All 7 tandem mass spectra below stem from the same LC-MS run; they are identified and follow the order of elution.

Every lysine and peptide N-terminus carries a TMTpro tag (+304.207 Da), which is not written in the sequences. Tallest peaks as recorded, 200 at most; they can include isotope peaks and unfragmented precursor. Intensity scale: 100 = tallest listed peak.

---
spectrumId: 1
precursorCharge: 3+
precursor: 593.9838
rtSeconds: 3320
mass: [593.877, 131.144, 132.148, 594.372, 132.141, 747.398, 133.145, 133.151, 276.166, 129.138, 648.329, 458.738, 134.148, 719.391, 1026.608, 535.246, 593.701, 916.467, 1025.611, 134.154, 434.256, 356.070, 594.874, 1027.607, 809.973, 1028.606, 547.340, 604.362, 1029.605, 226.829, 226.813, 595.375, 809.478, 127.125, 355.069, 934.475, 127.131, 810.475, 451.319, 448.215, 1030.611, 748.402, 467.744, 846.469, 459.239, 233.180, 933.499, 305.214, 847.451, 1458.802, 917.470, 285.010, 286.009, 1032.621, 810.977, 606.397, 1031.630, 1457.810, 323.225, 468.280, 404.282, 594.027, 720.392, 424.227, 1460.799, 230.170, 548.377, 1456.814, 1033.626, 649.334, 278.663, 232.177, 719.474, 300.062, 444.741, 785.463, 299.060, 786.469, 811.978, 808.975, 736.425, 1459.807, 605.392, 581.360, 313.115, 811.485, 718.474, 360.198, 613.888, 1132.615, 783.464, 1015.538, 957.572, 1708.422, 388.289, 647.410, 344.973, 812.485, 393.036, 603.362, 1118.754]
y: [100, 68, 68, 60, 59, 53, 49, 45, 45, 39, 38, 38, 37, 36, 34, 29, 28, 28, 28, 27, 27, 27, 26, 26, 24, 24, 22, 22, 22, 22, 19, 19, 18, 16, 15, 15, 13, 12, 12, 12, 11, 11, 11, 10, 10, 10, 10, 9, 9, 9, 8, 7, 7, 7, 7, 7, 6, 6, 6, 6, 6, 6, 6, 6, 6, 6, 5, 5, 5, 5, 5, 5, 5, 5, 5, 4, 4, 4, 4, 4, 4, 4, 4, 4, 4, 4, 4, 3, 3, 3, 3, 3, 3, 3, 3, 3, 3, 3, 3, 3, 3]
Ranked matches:
#1 ELGDQSVVISGDTR	very high
Molecular formula: C68[13C]7H127N19[15N]2O28 | Mass error: -2.2 ppm | Intensity explained: 53%
Fragment annotation: tag reporter at 127.125, tag reporter at 127.131, tag reporter at 129.138, tag reporter at 131.144, tag reporter at 132.141, tag reporter at 132.148, tag reporter at 133.145, tag reporter at 133.151, tag reporter at 134.148, tag reporter at 134.154, y2 at 276.166, whole tag at 305.214, b1 at 434.256, y4 at 448.215, y9-17^2+ at 458.738, y9-17^2+ M+1 at 459.239, y5 at 535.246, b2 at 547.340, b3 at 604.362, y6 at 648.329, y6 M+1 at 649.334, b4 at 719.391, b4 M+1 at 720.392, y7 at 747.398, y7 M+1 at 748.402, y8 at 846.469, b5 at 847.451, b6-18 at 916.467, b6-18 M+1 at 917.470, y9 at 933.499, b6 at 934.475, b7-18 at 1015.538, b8 at 1132.615

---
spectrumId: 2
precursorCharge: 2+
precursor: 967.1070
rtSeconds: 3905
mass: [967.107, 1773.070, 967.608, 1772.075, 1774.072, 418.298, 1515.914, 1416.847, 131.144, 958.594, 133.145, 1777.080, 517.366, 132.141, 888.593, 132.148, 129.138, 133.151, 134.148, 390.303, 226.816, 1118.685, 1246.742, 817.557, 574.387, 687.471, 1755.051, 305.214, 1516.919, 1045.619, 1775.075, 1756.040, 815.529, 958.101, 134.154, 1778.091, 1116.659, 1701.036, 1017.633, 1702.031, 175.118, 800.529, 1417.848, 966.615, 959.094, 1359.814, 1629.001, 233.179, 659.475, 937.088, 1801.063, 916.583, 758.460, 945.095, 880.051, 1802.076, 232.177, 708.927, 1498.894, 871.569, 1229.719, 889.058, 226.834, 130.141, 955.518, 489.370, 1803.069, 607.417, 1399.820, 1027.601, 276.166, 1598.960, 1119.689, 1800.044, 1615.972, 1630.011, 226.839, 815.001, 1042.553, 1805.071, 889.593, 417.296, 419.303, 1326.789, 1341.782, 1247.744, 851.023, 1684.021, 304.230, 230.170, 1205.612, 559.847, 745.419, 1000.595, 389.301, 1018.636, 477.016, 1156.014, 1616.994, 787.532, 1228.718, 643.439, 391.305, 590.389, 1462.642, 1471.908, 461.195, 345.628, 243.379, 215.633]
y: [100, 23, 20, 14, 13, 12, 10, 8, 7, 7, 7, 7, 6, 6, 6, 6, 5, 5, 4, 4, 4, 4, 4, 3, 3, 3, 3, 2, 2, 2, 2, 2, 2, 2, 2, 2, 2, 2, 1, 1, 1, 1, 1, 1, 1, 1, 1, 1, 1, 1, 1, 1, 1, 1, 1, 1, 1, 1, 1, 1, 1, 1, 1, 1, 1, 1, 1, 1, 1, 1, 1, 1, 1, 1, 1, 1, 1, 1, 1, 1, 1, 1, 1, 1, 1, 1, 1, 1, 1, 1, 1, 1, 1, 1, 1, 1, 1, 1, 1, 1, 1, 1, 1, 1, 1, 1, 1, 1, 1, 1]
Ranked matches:
#1 IVGLQTEAPLKR	very high
Molecular formula: C75[13C]14H155N19[15N]4O23 | Mass error: -1.2 ppm | Intensity explained: 74%
Fragment annotation: tag reporter at 129.138, tag reporter at 130.141, tag reporter at 131.144, tag reporter at 132.141, tag reporter at 132.148, tag reporter at 133.145, tag reporter at 133.151, tag reporter at 134.148, tag reporter at 134.154, y1 at 175.118, whole tag at 305.214, a1 at 390.303, a1 M+1 at 391.305, b1 at 418.298, b1 M+1 at 419.303, a2 at 489.370, b2 at 517.366, y7^2+ at 559.847, b3 at 574.387, y2-17 at 590.389, y2 at 607.417, a4 at 659.475, b4 at 687.471, y10^2+ at 708.927, y11^2+ at 758.460, a5 at 787.532, y4-17 at 800.529, b5 at 815.529, y4 at 817.557, y5-17 at 871.569, b11^2+ at 880.051, y5 at 888.593, y5 M+1 at 889.593, b6 at 916.583, prec-18^2+ at 958.101, prec-17^2+ at 958.594, prec-17^2+ M+1 at 959.094, prec^2+ at 967.107, prec^2+ M+1 at 967.608, y6 at 1017.633, y6 M+1 at 1018.636, b7-18 at 1027.601, b7 at 1045.619, b8 at 1116.659, y7 at 1118.685, y7 M+1 at 1119.689, y8-17 at 1229.719, y8 at 1246.742, y8 M+1 at 1247.744, b10 at 1326.789, y9 at 1359.814, y10-17 at 1399.820, y10 at 1416.847, y10 M+1 at 1417.848, y11-17 at 1498.894, y11 at 1515.914, y11 M+1 at 1516.919

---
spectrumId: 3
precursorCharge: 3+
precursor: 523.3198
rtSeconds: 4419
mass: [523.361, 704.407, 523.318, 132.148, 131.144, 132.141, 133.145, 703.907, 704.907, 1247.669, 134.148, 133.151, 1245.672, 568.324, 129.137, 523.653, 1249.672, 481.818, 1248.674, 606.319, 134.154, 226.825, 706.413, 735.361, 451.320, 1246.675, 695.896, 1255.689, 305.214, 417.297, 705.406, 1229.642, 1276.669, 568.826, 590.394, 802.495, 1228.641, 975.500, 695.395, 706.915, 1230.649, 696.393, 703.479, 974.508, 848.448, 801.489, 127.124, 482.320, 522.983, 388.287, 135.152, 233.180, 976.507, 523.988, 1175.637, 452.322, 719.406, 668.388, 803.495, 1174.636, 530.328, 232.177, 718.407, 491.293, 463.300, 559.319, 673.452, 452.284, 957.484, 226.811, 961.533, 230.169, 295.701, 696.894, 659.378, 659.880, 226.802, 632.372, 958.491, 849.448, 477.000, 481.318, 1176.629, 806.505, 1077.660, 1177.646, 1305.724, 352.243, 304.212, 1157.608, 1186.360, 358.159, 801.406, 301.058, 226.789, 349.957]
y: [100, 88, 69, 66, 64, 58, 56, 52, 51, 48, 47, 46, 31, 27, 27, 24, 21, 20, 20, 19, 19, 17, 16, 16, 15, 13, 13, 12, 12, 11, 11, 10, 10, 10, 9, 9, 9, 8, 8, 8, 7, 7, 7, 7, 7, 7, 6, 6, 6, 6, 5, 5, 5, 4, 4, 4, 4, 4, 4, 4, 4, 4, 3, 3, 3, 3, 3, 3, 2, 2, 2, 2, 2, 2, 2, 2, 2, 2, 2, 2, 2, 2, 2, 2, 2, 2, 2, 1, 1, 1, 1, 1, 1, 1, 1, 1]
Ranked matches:
#1 WDELLRK	very high
Molecular formula: C60[13C]14H120N14[15N]4O18 | Mass error: -0.2 ppm | Intensity explained: 48%
Fragment annotation: tag reporter at 127.124, tag reporter at 129.137, tag reporter at 131.144, tag reporter at 132.141, tag reporter at 132.148, tag reporter at 133.145, tag reporter at 133.151, tag reporter at 134.148, tag reporter at 134.154, tag reporter at 135.152, y2-17^2+ at 295.701, y2^2+ at 304.212, whole tag at 305.214, y3-17^2+ at 352.243, int. DEL at 358.159, y4^2+ at 417.297, y1 at 451.320, y1 M+1 at 452.322, a1 at 463.300, y5^2+ at 481.818, y5^2+ M+1 at 482.320, b1 at 491.293, prec^3+ at 523.318, prec^3+ M+1 at 523.653, prec^3+ M+2 at 523.988, y6-18^2+ at 530.328, b6^2+ at 559.319, y2-17 at 590.394, b2 at 606.319, y3-17 at 703.479, b3 at 735.361, b4 at 848.448, b4 M+1 at 849.448, b5 at 961.533, y6 at 1077.660

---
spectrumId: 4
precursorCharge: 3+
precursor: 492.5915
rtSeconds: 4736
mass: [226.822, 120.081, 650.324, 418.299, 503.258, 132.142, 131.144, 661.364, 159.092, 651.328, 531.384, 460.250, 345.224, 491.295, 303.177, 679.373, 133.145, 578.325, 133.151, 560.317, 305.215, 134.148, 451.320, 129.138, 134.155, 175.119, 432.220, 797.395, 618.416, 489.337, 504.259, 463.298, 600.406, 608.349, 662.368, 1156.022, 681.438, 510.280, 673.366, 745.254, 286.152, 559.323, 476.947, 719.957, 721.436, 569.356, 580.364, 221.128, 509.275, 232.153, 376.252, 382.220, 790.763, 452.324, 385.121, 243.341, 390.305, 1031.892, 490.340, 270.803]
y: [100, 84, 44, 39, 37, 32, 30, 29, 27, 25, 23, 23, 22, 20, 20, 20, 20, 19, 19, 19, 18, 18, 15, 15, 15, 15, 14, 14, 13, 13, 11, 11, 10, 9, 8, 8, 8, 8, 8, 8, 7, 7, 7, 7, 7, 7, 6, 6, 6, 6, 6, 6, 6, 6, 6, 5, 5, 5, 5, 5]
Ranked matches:
#1 WSTFFAEQR	very high
Molecular formula: C63[13C]7H99N15[15N]2O18 | Mass error: -0.2 ppm | Intensity explained: 57%
Fragment annotation: imm(F) at 120.081, tag reporter at 129.138, tag reporter at 131.144, tag reporter at 132.142, tag reporter at 133.145, tag reporter at 133.151, tag reporter at 134.148, tag reporter at 134.155, imm(W) at 159.092, y1 at 175.119, y2-17 at 286.152, y2 at 303.177, whole tag at 305.215, y3 at 432.220, a1 at 463.298, y4 at 503.258, y4 M+1 at 504.259, b2-18 at 560.317, b2 at 578.325, y5 at 650.324, y5 M+1 at 651.328, b3-18 at 661.364, b3-18 M+1 at 662.368, b3 at 679.373, y6 at 797.395

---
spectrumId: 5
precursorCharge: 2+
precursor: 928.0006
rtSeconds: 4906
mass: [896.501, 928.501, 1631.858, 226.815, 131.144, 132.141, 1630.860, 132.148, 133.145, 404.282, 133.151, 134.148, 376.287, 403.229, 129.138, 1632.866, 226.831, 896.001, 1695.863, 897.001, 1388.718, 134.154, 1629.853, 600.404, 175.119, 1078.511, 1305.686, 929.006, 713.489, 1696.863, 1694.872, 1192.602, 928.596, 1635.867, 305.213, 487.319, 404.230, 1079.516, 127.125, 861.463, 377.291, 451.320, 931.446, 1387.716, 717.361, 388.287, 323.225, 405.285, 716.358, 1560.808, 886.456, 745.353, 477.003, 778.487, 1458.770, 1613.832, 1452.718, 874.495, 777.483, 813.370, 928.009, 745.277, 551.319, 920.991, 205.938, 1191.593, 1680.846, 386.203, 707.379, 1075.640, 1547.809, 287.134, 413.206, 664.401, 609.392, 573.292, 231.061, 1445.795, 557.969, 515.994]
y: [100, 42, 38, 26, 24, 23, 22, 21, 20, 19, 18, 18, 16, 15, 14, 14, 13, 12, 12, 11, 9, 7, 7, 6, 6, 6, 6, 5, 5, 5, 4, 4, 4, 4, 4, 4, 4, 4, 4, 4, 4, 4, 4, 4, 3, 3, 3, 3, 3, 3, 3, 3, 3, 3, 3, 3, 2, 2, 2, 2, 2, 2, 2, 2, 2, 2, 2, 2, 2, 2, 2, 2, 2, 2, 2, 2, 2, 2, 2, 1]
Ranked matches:
#1 VM[+15.9949]LLFTNPTDVER	very high
Molecular formula: C76[13C]7H136N18[15N]2O25S | Mass error: -0.8 ppm | Intensity explained: 42%
Fragment annotation: tag reporter at 127.125, tag reporter at 129.138, tag reporter at 131.144, tag reporter at 132.141, tag reporter at 132.148, tag reporter at 133.145, tag reporter at 133.151, tag reporter at 134.148, tag reporter at 134.154, y1 at 175.119, y2-17 at 287.134, whole tag at 305.213, a1 at 376.287, a1 M+1 at 377.291, y3-17 at 386.203, y3 at 403.229, y3 M+1 at 404.230, b1 at 404.282, b1 M+1 at 405.285, b2-64 at 487.319, b2 at 551.319, b3-64 at 600.404, b3 at 664.401, b4-64 at 713.489, y6 at 716.358, y12-18^2+ at 717.361, b4 at 777.483, y7-17 at 813.370, prec-64^2+ at 896.001, y8 at 931.446, b7-64 at 1075.640, y9 at 1078.511, y9 M+1 at 1079.516, y10 at 1191.593, y12-64 at 1387.716

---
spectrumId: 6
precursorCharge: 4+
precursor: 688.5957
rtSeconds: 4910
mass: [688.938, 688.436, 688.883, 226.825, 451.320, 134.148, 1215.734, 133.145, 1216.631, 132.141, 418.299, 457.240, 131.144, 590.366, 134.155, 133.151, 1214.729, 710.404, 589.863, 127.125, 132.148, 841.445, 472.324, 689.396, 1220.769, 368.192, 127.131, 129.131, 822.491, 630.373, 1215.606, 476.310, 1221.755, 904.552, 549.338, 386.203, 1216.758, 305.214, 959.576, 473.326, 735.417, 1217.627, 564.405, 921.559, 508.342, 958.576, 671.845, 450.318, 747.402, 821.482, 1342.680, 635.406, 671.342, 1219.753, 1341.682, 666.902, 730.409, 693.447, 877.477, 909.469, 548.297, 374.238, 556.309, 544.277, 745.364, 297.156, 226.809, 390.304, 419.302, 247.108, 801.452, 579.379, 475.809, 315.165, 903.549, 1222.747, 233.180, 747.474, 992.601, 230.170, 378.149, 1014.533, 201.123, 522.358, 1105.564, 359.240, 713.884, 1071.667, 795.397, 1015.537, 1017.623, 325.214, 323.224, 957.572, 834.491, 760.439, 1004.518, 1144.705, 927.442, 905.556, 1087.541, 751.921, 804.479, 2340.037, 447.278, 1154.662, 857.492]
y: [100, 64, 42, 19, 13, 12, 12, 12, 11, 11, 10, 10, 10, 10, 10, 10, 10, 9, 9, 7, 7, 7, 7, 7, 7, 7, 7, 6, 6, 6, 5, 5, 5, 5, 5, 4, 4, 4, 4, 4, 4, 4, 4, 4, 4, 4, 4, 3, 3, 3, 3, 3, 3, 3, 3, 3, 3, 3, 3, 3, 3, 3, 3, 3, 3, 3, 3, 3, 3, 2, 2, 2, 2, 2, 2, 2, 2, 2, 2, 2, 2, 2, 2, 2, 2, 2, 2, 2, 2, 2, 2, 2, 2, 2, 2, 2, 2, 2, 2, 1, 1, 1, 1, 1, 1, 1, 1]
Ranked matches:
#1 IMWVM[+15.9949]YEHPETHFEELALR	high
Molecular formula: C120[13C]7H188N28[15N]2O34S2 | Mass error: +0.6 ppm | Intensity explained: 24%
Fragment annotation: tag reporter at 127.125, tag reporter at 127.131, tag reporter at 129.131, tag reporter at 131.144, tag reporter at 132.141, tag reporter at 132.148, tag reporter at 133.145, tag reporter at 133.151, tag reporter at 134.148, tag reporter at 134.155, whole tag at 305.214, y3 at 359.240, a1 at 390.304, b1 at 418.299, b1 M+1 at 419.302, y4 at 472.324, y4 M+1 at 473.326, b2 at 549.338, y11^2+ at 671.342, y11^2+ M+1 at 671.845, y6 at 730.409, b3 at 735.417, b9-18^2+ at 745.364, b4 at 834.491, y7 at 877.477, y8 at 1014.533, y8 M+1 at 1015.537, y11 at 1341.682, y11 M+1 at 1342.680

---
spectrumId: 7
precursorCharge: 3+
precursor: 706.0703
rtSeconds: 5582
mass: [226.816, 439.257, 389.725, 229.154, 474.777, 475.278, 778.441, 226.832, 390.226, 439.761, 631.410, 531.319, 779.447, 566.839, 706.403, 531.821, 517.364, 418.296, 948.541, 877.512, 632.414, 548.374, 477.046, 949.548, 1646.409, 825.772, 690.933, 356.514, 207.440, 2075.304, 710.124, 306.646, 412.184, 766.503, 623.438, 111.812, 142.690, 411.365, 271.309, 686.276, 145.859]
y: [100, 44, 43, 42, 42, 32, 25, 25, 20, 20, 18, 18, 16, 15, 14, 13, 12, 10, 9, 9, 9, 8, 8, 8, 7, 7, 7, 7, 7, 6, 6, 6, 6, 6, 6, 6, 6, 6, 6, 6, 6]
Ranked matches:
#1 IVNM[+15.9949]VALAVVEAQTQPL	high
Molecular formula: C88[13C]7H163N21[15N]2O28S | Mass error: -2.1 ppm | Intensity explained: 24%
Fragment annotation: y2 at 229.154, b1 at 418.296, b2 at 517.364, b3 at 631.410, b3 M+1 at 632.414, b4 at 778.441, b4 M+1 at 779.447, b5 at 877.512, b6 at 948.541, b6 M+1 at 949.548

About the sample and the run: The proteins had been digested by trypsin. The instrument used was Orbitrap Fusion Lumos.